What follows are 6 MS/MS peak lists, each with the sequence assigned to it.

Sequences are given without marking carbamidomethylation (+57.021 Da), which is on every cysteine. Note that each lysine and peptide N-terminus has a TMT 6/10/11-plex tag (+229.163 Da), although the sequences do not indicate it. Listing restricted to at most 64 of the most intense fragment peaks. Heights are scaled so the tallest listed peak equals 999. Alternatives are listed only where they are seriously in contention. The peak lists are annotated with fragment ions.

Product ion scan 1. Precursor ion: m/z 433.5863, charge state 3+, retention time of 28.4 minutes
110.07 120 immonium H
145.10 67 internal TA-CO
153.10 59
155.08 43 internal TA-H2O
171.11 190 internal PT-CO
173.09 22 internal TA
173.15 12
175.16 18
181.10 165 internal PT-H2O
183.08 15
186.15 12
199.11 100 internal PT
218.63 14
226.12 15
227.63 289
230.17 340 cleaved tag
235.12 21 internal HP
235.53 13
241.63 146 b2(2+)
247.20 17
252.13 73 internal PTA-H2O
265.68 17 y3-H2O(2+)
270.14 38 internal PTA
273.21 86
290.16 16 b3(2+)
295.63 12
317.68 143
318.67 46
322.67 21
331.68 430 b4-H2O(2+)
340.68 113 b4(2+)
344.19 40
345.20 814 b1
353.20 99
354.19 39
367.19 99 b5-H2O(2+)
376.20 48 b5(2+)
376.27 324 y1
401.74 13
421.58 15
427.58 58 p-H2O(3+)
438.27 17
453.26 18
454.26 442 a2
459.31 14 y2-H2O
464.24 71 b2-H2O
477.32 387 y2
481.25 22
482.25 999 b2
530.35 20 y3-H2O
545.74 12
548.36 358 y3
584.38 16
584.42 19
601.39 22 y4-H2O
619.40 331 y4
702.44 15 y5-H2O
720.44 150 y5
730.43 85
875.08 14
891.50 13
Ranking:
  DHPTAATK - 0.99
Theoretical neutral mass: 1297.7396 Da | Intensity explained: 84% | Stretches of unproven order: none

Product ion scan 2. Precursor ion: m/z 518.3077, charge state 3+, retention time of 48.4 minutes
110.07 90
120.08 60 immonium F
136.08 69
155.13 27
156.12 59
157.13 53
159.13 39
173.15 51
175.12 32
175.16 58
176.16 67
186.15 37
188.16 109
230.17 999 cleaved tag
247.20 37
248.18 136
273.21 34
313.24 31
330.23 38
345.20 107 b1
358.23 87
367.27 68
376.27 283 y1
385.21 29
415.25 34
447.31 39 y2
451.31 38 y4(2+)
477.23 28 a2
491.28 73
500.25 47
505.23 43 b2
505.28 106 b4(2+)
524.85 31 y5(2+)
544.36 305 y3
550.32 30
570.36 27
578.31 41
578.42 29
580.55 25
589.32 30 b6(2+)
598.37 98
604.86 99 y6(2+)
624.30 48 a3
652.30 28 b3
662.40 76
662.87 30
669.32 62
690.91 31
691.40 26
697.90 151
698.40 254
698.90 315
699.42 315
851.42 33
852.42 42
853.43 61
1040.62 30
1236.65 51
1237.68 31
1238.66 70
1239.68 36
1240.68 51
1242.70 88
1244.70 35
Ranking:
  DCFKPAK - 0.99
Theoretical neutral mass: 1551.9052 Da | Intensity explained: 40% | Stretches of unproven order: none

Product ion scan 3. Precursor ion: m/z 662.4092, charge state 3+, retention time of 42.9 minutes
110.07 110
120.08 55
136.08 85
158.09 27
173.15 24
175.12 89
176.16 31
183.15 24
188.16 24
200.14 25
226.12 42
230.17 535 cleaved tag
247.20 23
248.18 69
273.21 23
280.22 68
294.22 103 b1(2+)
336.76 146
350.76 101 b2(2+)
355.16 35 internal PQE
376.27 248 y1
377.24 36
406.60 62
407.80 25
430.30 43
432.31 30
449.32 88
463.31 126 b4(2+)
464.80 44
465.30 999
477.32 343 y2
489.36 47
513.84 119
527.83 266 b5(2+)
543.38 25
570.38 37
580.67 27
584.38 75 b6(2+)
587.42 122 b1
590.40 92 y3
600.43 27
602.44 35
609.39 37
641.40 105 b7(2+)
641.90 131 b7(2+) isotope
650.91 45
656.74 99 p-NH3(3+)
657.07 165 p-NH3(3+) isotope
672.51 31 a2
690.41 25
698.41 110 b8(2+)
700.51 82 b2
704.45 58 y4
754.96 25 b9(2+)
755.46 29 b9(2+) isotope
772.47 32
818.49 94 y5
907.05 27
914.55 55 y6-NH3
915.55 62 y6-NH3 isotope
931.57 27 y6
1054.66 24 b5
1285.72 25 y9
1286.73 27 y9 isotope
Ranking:
  KIPQELNNITK - 0.90
Theoretical neutral mass: 1984.2289 Da | Intensity explained: 54% | Stretches of unproven order: P3-Q4

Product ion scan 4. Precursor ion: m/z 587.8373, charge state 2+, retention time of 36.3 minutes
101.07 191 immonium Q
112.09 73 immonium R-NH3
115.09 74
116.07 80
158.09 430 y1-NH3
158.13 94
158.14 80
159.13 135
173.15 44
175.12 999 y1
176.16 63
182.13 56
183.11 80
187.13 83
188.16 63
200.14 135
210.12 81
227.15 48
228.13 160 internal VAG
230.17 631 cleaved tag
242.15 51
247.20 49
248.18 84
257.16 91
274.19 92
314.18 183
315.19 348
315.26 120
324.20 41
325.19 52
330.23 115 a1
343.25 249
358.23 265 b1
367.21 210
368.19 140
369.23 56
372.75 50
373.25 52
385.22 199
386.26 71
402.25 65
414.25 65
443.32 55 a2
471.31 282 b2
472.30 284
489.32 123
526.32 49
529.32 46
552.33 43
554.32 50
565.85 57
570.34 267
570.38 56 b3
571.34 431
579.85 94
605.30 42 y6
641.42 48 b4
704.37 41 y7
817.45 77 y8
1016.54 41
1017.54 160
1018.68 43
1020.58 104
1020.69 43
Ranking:
  QLVAGNSTR - 0.99
Theoretical neutral mass: 1173.6669 Da | Intensity explained: 40% | Stretches of unproven order: G5-T8

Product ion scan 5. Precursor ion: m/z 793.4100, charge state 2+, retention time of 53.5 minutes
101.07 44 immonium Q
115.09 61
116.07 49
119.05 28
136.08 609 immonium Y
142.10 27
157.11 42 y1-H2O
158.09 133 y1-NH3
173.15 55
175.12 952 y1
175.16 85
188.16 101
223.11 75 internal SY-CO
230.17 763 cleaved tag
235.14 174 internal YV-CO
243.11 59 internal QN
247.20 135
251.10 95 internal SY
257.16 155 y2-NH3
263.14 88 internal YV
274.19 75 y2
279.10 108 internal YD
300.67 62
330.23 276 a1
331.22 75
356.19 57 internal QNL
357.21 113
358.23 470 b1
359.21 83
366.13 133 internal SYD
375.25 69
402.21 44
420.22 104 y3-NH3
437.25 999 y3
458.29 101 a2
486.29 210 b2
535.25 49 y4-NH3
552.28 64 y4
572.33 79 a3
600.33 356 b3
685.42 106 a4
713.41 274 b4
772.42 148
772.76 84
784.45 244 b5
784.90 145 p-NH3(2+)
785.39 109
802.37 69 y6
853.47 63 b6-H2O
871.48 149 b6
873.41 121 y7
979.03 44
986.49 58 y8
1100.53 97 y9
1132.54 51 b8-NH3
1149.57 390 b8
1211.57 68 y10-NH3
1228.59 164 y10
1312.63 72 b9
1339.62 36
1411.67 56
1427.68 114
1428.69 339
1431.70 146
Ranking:
  QQNLASYDYVR - 0.99
Theoretical neutral mass: 1584.8099 Da | Intensity explained: 80% | Stretches of unproven order: none

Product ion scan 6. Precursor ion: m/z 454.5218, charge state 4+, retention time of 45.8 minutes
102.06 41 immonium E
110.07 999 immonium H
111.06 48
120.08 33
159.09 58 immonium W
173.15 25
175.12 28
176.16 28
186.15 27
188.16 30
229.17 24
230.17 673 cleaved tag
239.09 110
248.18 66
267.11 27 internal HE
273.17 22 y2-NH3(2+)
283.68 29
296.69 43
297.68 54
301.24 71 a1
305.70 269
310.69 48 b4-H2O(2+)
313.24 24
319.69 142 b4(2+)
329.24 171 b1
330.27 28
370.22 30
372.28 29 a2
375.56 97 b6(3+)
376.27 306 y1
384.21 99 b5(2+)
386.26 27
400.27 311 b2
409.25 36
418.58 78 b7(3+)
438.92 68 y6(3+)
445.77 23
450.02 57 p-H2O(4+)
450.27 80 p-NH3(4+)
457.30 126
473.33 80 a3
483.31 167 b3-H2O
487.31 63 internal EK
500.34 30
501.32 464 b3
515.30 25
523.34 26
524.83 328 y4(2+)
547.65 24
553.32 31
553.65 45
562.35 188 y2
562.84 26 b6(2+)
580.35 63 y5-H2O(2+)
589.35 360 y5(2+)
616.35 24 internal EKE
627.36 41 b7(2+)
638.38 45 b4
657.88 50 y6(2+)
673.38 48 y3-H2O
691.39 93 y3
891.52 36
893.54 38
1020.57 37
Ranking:
  VATHEKEWK - 0.99
Theoretical neutral mass: 1814.0659 Da | Intensity explained: 79% | Stretches of unproven order: none

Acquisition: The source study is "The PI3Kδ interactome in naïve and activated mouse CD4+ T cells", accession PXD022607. The sample is from Mus musculus. The protease here was trypsin. Fragmentation: HCD; instrument: Q Exactive Plus.